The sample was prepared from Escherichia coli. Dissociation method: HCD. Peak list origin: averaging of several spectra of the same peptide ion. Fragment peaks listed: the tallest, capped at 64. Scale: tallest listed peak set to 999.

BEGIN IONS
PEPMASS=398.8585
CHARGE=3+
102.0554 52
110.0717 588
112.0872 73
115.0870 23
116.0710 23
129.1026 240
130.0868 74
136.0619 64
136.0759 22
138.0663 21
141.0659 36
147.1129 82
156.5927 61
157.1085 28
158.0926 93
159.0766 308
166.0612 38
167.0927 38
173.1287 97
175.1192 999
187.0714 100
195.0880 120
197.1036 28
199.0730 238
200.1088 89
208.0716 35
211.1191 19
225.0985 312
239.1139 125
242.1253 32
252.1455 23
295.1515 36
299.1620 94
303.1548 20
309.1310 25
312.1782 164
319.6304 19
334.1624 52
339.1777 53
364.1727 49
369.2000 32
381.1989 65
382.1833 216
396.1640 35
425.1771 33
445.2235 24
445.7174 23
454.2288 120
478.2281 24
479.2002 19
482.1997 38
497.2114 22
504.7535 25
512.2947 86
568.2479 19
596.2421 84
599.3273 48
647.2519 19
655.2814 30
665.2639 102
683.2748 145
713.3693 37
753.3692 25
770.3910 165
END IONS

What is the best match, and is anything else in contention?
  DATHGNSLSHR (99%)

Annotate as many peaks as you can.
110.0717 imm(H) | 112.0872 imm(R-NH3) | 156.5927 y2++ | 157.1085 y1-H2O+ | 158.0926 y1-NH3+ | 159.0766 a2+ | 167.0927 internal HG-CO | 175.1192 y1+ | 187.0714 b2+ | 195.0880 internal HG | 197.1036 internal SH-CO | 200.1088 y3++ | 211.1191 internal TH-CO | 225.0985 internal SH | 239.1139 internal TH | 295.1515 y2-NH3+ | 303.1548 y8+++ | 309.1310 internal HGN | 312.1782 y2+ | 381.1989 y3-H2O+ | 382.1833 y3-NH3+ | 396.1640 internal HGNS | 425.1771 b4+ | 445.2235 y8-H2O++ | 445.7174 y8-NH3++ | 454.2288 y8++ | 482.1997 b5+ | 504.7535 y9++ | 512.2947 y4+ | 568.2479 a6+ | 596.2421 b6+ | 599.3273 y5+ | 655.2814 a7+ | 665.2639 b7-H2O+ | 683.2748 b7+ | 713.3693 y6+ | 753.3692 y7-NH3+ | 770.3910 y7+